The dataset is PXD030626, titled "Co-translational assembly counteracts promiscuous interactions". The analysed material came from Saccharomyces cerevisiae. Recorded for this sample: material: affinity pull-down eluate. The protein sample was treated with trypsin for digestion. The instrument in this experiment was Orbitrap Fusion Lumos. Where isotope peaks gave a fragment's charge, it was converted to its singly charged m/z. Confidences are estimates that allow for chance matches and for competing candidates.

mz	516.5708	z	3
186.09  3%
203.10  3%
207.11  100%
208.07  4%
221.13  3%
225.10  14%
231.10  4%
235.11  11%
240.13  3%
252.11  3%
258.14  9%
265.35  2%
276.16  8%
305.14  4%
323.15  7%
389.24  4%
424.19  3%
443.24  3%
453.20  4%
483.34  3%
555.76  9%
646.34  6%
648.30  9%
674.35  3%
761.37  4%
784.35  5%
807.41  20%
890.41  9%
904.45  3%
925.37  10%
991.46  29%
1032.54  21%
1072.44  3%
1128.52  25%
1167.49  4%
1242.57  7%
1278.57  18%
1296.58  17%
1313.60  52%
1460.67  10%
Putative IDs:
1. SFANHTEDEQIEK (confidence 0.99)
Molecular formula: C65H98N18O26; Theoretical neutral mass: 1546.6900 Da; Bonds covered: 10 of 12; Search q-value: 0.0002
What each peak is:
186.09: int AN
203.10: int TE-CO
207.11: a2+
231.10: int TE
235.11: b2+
252.11: int NH
258.14: y2-H2O+
276.16: y2+
323.15: int ANH
389.24: y3+
424.19: int ANHT
555.76: y9-H2O++
646.34: y5+
648.30: y11-H2O++
761.37: y6+
890.41: y7+
991.46: y8+
1128.52: y9+
1242.57: y10+
1296.58: y11-NH3+
1313.60: y11+
1460.67: y12+